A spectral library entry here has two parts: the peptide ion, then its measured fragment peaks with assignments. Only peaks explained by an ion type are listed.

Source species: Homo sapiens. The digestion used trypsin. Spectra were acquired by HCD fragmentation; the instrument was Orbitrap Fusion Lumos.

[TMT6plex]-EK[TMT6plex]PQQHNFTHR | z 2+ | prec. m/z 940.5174
BEGIN PEAKS
175.119/44 <y1>
230.171/39 <whole tag>
359.214/13 <b1>
716.467/32 <b2>
734.410/15 <b8(2+)>
761.416/27 <y10(2+)>
775.920/15 <b9-18(2+)>
811.401/18 <y6>
931.504/39 <prec-18(2+)>
931.993/100 <prec-17(2+)>
1069.649/18 <b5>
1164.572/34 <y9>
END PEAKS
Confidence: 98%

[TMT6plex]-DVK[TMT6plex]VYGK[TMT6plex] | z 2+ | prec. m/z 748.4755
BEGIN PEAKS
230.170/100 <whole tag>
345.197/26 <b1>
376.277/44 <y1>
433.297/13 <y2>
444.264/9 <b2>
576.383/88 <y6(2+)>
596.362/27 <y3>
695.431/25 <y4>
801.522/28 <b3>
900.593/26 <b4>
1052.693/14 <y5>
1063.656/12 <b5>
1151.760/9 <y6>
END PEAKS
Confidence: 99%

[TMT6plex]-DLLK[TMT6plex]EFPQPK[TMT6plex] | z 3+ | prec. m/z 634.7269
BEGIN PEAKS
120.081/5 <imm. F>
230.170/60 <whole tag>
317.203/9 <a1>
345.198/21 <b1>
349.723/4 <y4(2+)>
376.277/21 <y1>
430.287/5 <a2>
458.283/12 <b2>
464.816/12 <b4(2+)>
473.330/100 <y2>
529.338/49 <b5(2+)>
571.367/10 <b3>
583.377/3 <y3-18>
584.365/7 <y3-17>
601.389/6 <y3>
602.872/50 <b6(2+)>
603.373/55 <b6(2+) isotope>
629.055/13 <prec-17(3+)>
629.387/17 <prec-17(3+) isotope>
651.398/7 <b7(2+)>
666.408/4 <y7(2+)>
666.911/6 <y7(2+) isotope>
698.440/53 <y4>
715.426/17 <b8(2+)>
722.954/6 <y8(2+)>
845.509/13 <y5>
1057.662/10 <b5>
1204.725/7 <b6>
END PEAKS
Confidence: 99%

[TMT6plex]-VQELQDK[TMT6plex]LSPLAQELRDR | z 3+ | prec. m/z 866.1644
BEGIN PEAKS
158.093/3 <y1-17>
175.119/43 <y1>
230.170/43 <whole tag>
290.147/5 <y2>
301.244/8 <a1>
329.239/15 <b1>
457.296/5 <b2>
558.343/5 <a3>
586.340/9 <b3>
650.395/5 <b7(2+)>
699.427/5 <b4>
706.941/5 <b8(2+)>
741.442/8 <b9-18(2+)>
750.446/9 <b9(2+)>
818.993/5 <y12-18(2+)>
819.491/11 <y12-17(2+)>
828.000/10 <y12(2+)>
860.169/11 <prec-18(3+)>
860.498/100 <prec-17(3+)>
942.513/24 <b6>
982.528/5 <y8-18>
1080.589/7 <y9-17>
1097.603/7 <y9>
1134.625/5 <y17(2+)>
1135.133/9 <y17(2+) isotope>
1184.654/6 <y10>
1203.186/5 <b17-17(2+)>
1211.684/22 <b17(2+)>
1212.189/40 <b17(2+) isotope>
END PEAKS
Confidence: 99%